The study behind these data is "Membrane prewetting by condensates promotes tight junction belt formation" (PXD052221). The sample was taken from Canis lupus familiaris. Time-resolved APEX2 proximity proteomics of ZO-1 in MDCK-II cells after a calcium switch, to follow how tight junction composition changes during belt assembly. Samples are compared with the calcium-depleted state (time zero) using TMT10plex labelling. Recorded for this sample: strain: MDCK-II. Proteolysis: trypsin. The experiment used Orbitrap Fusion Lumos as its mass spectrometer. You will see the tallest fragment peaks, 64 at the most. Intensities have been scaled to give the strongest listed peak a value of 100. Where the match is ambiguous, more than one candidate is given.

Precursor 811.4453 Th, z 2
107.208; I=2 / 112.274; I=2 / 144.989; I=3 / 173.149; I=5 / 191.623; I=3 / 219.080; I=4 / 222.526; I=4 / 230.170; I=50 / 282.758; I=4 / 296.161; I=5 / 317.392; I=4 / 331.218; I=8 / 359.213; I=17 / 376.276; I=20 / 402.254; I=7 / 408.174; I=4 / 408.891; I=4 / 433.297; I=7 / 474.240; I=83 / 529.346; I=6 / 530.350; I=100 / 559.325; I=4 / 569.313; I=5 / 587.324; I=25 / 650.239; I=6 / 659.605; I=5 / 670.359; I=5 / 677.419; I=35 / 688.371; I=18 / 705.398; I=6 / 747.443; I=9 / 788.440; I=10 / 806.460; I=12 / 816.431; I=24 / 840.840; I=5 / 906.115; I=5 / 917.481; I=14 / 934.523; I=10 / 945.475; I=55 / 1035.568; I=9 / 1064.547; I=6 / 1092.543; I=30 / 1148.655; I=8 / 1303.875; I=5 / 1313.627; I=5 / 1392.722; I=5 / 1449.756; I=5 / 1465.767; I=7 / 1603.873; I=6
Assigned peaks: y1 = 376.276, y2 = 433.297, y3 = 530.350, y4 = 677.419, y5 = 806.460, y6 = 934.523, y7 = 1035.568, y8 = 1148.655, b1 = 359.213, b2 = 474.240, b3 = 587.324, b4 = 688.371, b5 = 816.431, b6 = 945.475, b7 = 1092.543, b3-18 = 569.313, b4-18 = 670.359, a1 = 331.218, a3 = 559.325, a5 = 788.440, a6 = 917.481, a7 = 1064.547, intact tag = 230.170
Peptide call: [+229.1629]-EDITQEFPGK[+229.1629]
P(correct): 0.99
Mass error: -0.3 ppm
Matched intensity: 82%
Cleavages seen: 9 of 9
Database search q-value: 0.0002
Neutral mass: 1620.876 Da
Order not fixed by the main ion series: none